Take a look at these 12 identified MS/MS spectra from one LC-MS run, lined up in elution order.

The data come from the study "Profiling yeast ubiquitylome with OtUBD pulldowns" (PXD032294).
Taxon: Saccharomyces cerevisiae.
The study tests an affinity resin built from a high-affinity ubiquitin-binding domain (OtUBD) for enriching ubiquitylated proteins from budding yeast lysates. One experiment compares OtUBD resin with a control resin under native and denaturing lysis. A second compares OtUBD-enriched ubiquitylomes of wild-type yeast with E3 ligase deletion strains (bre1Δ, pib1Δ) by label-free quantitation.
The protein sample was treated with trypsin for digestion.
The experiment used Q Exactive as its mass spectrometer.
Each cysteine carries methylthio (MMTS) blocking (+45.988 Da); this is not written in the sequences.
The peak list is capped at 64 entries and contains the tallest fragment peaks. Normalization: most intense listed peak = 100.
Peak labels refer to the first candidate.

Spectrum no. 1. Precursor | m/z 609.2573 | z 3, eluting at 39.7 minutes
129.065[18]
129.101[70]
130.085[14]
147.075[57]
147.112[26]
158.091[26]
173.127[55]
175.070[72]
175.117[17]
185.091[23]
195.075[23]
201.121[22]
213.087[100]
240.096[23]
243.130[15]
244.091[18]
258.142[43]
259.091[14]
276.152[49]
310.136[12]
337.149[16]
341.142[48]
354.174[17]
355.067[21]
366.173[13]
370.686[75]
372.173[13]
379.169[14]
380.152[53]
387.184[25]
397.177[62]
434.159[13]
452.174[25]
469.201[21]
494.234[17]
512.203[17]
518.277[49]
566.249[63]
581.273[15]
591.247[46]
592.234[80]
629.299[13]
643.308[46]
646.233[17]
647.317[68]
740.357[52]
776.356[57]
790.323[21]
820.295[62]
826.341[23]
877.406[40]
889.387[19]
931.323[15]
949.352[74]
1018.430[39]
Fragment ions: 147.112 -> y1 | 276.152 -> y2 | 518.277 -> y4 | 647.317 -> y5 | 776.356 -> y6 | 877.406 -> y7 | 826.341 -> y14++ | 175.070 -> b2 | 820.295 -> b8 | 129.101 -> y1-H2O | 130.085 -> y1-NH3 | 258.142 -> y2-H2O | 387.184 -> y3-H2O | 931.323 -> b9-H2O | 147.075 -> a2 | 372.173 -> internal-EEL
Leading candidate: SSGSRDDDETEELEEK
Reliability: firm
Next best: none
Calculated monoisotopic mass: 1824.7497 Da
Species: Saccharomyces cerevisiae
Residues the ladder does not order: G3-D8, L13-E14

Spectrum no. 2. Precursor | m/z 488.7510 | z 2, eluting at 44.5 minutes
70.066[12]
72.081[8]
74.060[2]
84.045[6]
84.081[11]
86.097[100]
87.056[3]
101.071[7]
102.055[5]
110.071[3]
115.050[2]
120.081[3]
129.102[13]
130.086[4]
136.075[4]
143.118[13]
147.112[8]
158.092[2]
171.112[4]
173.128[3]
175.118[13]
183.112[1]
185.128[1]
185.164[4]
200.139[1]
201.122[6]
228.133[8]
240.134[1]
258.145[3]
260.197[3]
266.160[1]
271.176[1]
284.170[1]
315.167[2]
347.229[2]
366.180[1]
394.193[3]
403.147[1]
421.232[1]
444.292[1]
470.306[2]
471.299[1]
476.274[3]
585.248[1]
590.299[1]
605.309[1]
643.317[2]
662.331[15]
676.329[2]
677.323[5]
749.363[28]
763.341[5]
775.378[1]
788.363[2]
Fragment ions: 147.112 -> y1 | 260.197 -> y2 | 347.229 -> y3 | 476.274 -> y4 | 605.309 -> y5 | 662.331 -> y6 | 749.363 -> y7 | 115.050 -> b2 | 228.133 -> b3 | 315.167 -> b4 | 129.102 -> y1-H2O | 130.086 -> y1-NH3 | 366.180 -> y7-H2O++ | 87.056 -> a2 | 200.139 -> a3 | 143.118 -> internal-GL-CO | 171.112 -> internal-GL | 173.128 -> internal-LS-CO | 183.112 -> internal-LS-H2O | 201.122 -> internal-LS | 240.134 -> internal-GLS-H2O | 258.145 -> internal-GLS | 403.147 -> internal-SGEE | 84.045 -> imm(E-H2O) | 84.081 -> imm(K-NH3) | 86.097 -> imm(L/I) | 102.055 -> imm(E)
Leading candidate: GGLSGEESIK
Reliability: firm
Next best: none
Calculated monoisotopic mass: 975.4873 Da
Species: Saccharomyces cerevisiae
Residues the ladder does not order: none

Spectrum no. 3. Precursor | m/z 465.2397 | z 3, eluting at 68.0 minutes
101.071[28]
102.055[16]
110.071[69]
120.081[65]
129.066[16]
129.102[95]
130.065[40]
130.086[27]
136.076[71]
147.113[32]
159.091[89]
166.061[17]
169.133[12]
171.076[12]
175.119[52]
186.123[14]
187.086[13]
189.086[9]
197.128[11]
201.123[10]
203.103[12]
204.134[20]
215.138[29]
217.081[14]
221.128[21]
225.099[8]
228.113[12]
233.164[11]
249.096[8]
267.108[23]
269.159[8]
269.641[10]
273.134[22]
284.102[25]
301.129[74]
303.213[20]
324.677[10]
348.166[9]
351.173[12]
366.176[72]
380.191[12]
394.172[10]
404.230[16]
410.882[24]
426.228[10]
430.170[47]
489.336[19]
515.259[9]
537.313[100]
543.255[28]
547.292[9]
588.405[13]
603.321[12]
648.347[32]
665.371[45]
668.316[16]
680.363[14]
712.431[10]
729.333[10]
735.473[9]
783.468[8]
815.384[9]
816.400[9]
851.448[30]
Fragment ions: 175.119 -> y1 | 303.213 -> y2 | 537.313 -> y4 | 269.159 -> y4++ | 665.371 -> y5 | 851.448 -> y6 | 426.228 -> y6++ | 547.292 -> y8++ | 410.882 -> y9+++ | 301.129 -> b2 | 430.170 -> b3 | 543.255 -> b4 | 729.333 -> b5 | 648.347 -> y5-NH3 | 324.677 -> y5-NH3++ | 273.134 -> a2 | 515.259 -> a4 | 249.096 -> internal-HE-H2O | 267.108 -> internal-HE | 380.191 -> internal-HEI | 101.071 -> imm(Q) | 102.055 -> imm(E) | 110.071 -> imm(H) | 136.076 -> imm(Y) | 159.091 -> imm(W)
Leading candidate: YHEIWQAYKR
Reliability: firm
Next best: none
Calculated monoisotopic mass: 1392.6939 Da
Species: Saccharomyces cerevisiae
Residues the ladder does not order: A7-Y8

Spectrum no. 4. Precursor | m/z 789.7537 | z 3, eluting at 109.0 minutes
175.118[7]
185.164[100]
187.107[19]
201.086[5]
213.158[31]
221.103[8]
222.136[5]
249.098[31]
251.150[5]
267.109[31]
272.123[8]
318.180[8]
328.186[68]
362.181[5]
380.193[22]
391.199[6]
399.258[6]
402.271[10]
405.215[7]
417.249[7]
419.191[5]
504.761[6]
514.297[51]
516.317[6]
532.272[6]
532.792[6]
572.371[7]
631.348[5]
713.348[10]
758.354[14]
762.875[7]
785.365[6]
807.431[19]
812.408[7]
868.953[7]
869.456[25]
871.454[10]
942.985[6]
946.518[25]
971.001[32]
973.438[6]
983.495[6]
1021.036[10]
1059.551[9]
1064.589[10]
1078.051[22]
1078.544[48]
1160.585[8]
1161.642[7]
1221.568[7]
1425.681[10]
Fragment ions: 807.431 -> y6 | 1160.585 -> y9 | 1425.681 -> y11 | 713.348 -> y11++ | 762.875 -> y12++ | 812.408 -> y13++ | 868.953 -> y14++ | 971.001 -> y16++ | 1078.051 -> y18++ | 213.158 -> b2 | 328.186 -> b3 | 631.348 -> b6 | 405.215 -> y3-NH3 | 185.164 -> a2 | 272.123 -> internal-DVG | 318.180 -> internal-GFL | 417.249 -> internal-VGFL | 419.191 -> internal-DVGF | 1078.544 -> y18++ isotope
Leading candidate: LVDVGFLVVHQTHDKEQQFK
Reliability: good
Next best: none
Calculated monoisotopic mass: 2366.2383 Da
Species: Saccharomyces cerevisiae
Residues the ladder does not order: L1-V2, G5-F6, H10-Q11, T12-D14, K15-K20

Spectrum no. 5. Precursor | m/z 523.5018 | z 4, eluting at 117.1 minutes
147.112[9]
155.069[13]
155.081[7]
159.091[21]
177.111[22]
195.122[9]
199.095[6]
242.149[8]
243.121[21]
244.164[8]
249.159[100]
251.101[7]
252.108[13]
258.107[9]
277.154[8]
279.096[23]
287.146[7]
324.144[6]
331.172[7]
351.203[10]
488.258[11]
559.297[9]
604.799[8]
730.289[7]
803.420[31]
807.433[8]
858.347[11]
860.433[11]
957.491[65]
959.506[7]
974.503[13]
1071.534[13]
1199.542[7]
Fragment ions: 147.112 -> y1 | 351.203 -> y3 | 488.258 -> y4 | 559.297 -> y5 | 803.420 -> y7 | 860.433 -> y8 | 957.491 -> y9 | 1071.534 -> y10 | 604.799 -> y11++ | 277.154 -> b2 | 249.159 -> a2 | 155.081 -> internal-PG | 242.149 -> internal-IGA | 252.108 -> internal-HN | 258.107 -> internal-GAE | 324.144 -> internal-WH | 159.091 -> imm(W)
Leading candidate: YIGAEYWHNPGPFAHGFK
Reliability: firm
Next best: none
Calculated monoisotopic mass: 2089.9799 Da
Species: Saccharomyces cerevisiae
Residues the ladder does not order: Y1-I2, G3-W7, P12-F13, G16-F17

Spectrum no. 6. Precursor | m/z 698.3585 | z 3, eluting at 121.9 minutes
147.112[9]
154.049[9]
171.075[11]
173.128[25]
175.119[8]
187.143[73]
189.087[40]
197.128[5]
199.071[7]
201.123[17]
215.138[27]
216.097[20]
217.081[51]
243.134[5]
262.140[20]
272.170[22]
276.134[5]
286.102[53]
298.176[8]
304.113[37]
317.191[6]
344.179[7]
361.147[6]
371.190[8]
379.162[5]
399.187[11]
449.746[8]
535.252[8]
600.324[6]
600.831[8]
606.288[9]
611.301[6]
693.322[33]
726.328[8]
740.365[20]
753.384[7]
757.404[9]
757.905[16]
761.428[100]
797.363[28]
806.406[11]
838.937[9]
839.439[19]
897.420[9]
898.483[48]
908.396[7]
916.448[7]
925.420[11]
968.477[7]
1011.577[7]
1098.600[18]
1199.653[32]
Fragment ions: 175.119 -> y1 | 317.191 -> y3 | 761.428 -> y7 | 898.483 -> y8 | 449.746 -> y8++ | 1011.577 -> y9 | 1098.600 -> y10 | 1199.653 -> y11 | 600.324 -> y11++ | 757.404 -> y14++ | 838.937 -> y15++ | 217.081 -> b2 | 304.113 -> b3 | 199.071 -> b2-H2O | 286.102 -> b3-H2O | 399.187 -> b4-H2O | 189.087 -> a2 | 173.128 -> internal-SI-CO | 201.123 -> internal-SI | 216.097 -> internal-SQ | 361.147 -> internal-YSQ-H2O | 379.162 -> internal-YSQ | 757.905 -> y14++ isotope
Leading candidate: SESIYSQVTSLHPAYIAAR
Reliability: firm
Next best: none
Calculated monoisotopic mass: 2092.0589 Da
Species: Saccharomyces cerevisiae
Residues the ladder does not order: S1-E2, S6-V8, P13-I16

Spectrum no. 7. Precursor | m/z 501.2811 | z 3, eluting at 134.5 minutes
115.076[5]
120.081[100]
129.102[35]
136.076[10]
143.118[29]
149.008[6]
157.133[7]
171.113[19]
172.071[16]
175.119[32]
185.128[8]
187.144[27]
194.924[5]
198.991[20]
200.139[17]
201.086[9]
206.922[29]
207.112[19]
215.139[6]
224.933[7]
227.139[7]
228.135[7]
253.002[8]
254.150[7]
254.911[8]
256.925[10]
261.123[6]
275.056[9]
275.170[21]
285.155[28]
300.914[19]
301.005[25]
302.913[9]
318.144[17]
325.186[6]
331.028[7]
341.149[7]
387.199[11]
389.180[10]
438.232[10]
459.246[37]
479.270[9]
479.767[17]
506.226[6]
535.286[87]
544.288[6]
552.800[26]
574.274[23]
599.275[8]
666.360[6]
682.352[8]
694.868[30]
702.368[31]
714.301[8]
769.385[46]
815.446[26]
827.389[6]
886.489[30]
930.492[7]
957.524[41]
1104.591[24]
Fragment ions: 175.119 -> y1 | 459.246 -> y3 | 574.274 -> y4 | 702.368 -> y5 | 815.446 -> y6 | 886.489 -> y7 | 957.524 -> y8 | 479.270 -> y8++ | 1104.591 -> y9 | 552.800 -> y9++ | 666.360 -> y11++ | 694.868 -> y12++ | 171.113 -> b2 | 285.155 -> b3 | 544.288 -> y9-NH3++ | 143.118 -> a2 | 157.133 -> internal-AL-CO | 172.071 -> internal-GN | 185.128 -> internal-AL | 200.139 -> internal-NL-CO | 228.135 -> internal-NL | 120.081 -> imm(F)
Leading candidate: LGNLFAALKDFHR
Reliability: firm
Next best: none
Calculated monoisotopic mass: 1500.8201 Da
Species: Saccharomyces cerevisiae
Residues the ladder does not order: F11-H12

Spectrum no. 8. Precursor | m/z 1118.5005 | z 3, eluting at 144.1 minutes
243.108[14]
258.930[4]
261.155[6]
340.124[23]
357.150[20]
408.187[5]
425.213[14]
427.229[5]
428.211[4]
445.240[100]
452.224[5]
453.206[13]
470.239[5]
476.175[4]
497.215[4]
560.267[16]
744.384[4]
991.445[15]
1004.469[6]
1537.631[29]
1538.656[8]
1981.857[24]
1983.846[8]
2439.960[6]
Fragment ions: 261.155 -> y2 | 445.240 -> y4 | 560.267 -> y5 | 744.384 -> y7 | 1004.469 -> y9 | 1981.857 -> y17 | 991.445 -> y17++ | 243.108 -> b2 | 357.150 -> b3 | 470.239 -> b4 | 427.229 -> y4-H2O | 428.211 -> y4-NH3 | 340.124 -> b3-NH3 | 452.224 -> b4-H2O | 453.206 -> b4-NH3 | 1538.656 -> b27-NH3++
Leading candidate: QNNIGEQSMQELPEDQIEHEMEAIDPSNK
Reliability: good
Next best: none
Calculated monoisotopic mass: 3352.4824 Da
Species: Saccharomyces cerevisiae
Residues the ladder does not order: Q1-N2, G5-L12, P13-E20, M21-E22, A23-I24, P26-S27, N28-K29

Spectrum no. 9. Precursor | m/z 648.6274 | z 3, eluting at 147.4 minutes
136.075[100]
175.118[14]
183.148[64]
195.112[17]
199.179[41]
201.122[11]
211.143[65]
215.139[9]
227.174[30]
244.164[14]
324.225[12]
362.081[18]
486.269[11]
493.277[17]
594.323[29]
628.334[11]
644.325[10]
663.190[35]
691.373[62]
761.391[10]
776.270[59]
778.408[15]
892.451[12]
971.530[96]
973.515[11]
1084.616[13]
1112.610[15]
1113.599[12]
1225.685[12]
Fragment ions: 493.277 -> y4 | 594.323 -> y5 | 691.373 -> y6 | 778.408 -> y7 | 892.451 -> y8 | 211.143 -> b2 | 776.270 -> b6 | 201.122 -> y2-NH3 | 761.391 -> y7-NH3 | 183.148 -> a2 | 362.081 -> internal-PCD | 663.190 -> internal-PCDWD | 136.075 -> imm(Y)
Leading candidate: IPCDWDIYNSPTFQAK
Reliability: good
Next best: none
Calculated monoisotopic mass: 1942.8594 Da
Species: Saccharomyces cerevisiae
Residues the ladder does not order: I1-P2, C3-D6, I7-Y8, F13-K16

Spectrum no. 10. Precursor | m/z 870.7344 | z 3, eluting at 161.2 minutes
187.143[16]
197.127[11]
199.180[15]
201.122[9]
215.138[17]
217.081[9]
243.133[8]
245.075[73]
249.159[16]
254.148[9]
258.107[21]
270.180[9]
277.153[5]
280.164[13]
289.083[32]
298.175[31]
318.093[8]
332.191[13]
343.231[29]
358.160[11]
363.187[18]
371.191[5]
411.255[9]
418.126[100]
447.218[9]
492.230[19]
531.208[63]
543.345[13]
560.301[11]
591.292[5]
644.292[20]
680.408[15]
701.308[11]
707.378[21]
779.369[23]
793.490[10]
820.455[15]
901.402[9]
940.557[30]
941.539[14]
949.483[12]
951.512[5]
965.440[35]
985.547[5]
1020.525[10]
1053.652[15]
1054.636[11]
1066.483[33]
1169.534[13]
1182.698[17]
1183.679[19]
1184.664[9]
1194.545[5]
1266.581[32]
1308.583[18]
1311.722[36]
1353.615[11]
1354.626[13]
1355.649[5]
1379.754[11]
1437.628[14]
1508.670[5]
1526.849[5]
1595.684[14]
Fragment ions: 332.191 -> y3 | 447.218 -> y4 | 560.301 -> y5 | 707.378 -> y6 | 820.455 -> y7 | 949.483 -> y8 | 1020.525 -> y9 | 1169.534 -> y10 | 1266.581 -> y11 | 1353.615 -> y12 | 965.440 -> y18++ | 277.153 -> b2 | 249.159 -> a2 | 1354.626 -> y12 isotope
Leading candidate: YLDTTSSMTGSLSPCAELFIDGQK
Reliability: firm
Next best: none
Calculated monoisotopic mass: 2609.1699 Da
Species: Saccharomyces cerevisiae
Residues the ladder does not order: Y1-L2, D3-S6, S7-L12, G22-K24

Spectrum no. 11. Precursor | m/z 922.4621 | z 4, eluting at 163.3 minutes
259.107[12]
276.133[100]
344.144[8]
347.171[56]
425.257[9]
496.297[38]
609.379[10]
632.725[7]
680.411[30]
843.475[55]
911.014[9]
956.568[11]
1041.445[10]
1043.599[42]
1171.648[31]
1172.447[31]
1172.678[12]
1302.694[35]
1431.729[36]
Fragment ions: 425.257 -> y3 | 496.297 -> y4 | 609.379 -> y5 | 680.411 -> y6 | 843.475 -> y7 | 956.568 -> y8 | 1043.599 -> y9 | 1171.648 -> y10 | 1302.694 -> y11 | 1431.729 -> y12 | 276.133 -> b2 | 347.171 -> b3 | 259.107 -> b2-NH3
Leading candidate: FQAIDTPGILDRPTEEMNNIEMQSIYAIAHLR
Reliability: good
Next best: none
Calculated monoisotopic mass: 3685.8233 Da
Species: Saccharomyces cerevisiae
Residues the ladder does not order: F1-Q2, I4-I20, H30-R32

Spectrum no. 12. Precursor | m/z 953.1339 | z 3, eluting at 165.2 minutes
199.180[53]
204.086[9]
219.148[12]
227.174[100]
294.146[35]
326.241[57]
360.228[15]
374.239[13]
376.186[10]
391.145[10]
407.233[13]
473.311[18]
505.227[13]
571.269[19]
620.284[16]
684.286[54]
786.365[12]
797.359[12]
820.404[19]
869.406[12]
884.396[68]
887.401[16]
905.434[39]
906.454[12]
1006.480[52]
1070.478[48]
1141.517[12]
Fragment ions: 294.146 -> y2 | 407.233 -> y3 | 684.286 -> y5 | 797.359 -> y6 | 884.396 -> y7 | 1070.478 -> y8 | 1141.517 -> y9 | 571.269 -> y9++ | 227.174 -> b2 | 326.241 -> b3 | 473.311 -> b4 | 620.284 -> y5-CH4SO | 820.404 -> y7-CH4SO | 1006.480 -> y8-CH4SO | 199.180 -> a2 | 360.228 -> internal-LVF | 376.186 -> internal-FLD | 391.145 -> internal-ICQ | 505.227 -> internal-FLDE
Leading candidate: LLVFLDEPTSGLDSQTAWSICQLM(ox)K
Reliability: good
Next best: none
Calculated monoisotopic mass: 2856.3748 Da
Species: Saccharomyces cerevisiae
Residues the ladder does not order: L5-T16, C21-Q22, M24-K25